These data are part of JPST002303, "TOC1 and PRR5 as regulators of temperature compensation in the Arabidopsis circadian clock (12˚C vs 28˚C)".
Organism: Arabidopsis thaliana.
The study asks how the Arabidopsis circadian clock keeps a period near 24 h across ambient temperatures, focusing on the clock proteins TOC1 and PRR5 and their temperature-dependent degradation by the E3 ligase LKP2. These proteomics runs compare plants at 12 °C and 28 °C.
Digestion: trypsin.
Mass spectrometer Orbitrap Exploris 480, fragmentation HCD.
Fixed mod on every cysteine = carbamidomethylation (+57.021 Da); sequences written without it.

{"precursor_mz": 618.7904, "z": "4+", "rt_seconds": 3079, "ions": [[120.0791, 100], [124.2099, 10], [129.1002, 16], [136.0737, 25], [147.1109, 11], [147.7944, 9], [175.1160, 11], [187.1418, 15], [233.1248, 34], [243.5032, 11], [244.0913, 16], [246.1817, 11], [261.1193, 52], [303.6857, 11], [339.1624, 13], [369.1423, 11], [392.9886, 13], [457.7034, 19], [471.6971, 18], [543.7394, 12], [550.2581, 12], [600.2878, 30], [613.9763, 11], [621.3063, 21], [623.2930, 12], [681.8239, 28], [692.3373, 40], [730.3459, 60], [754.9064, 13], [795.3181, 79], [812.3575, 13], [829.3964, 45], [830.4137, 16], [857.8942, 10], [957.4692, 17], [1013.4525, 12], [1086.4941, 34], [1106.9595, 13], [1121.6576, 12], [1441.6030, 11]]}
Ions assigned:
ion	m/z
y1 +R	175.1160
y5	550.2581
y6 +A	621.3063
y7 +A	692.3373
y8 +H	829.3964
y9 +Q	957.4692
y10 +E	1086.4941
y11++ +I	600.2878
y12++ +Y	681.8239
y13++ +P	730.3459
b4	369.1423
b8	795.3181
b9++ +F	471.6971
b10 +A	1013.4525
y8-NH3	812.3575
y15-H2O++	830.4137
int PY-CO	233.1248
int PY	261.1193
imm(F)	120.0791
imm(Y)	136.0737
Best candidate: SSGHPSQNFAPYIEQHAAGNFGR [0.90]
Modified residues: none | Formula: C108H154N34O34 | Calculated mass: 2471.1367 Da | Explained intensity: 72% | Bonds covered: 13 of 22 | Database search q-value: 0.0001 | Observed mass: 2471.132 Da | Residues the ladder does not order: S1-H4, P5-N8, G19-G22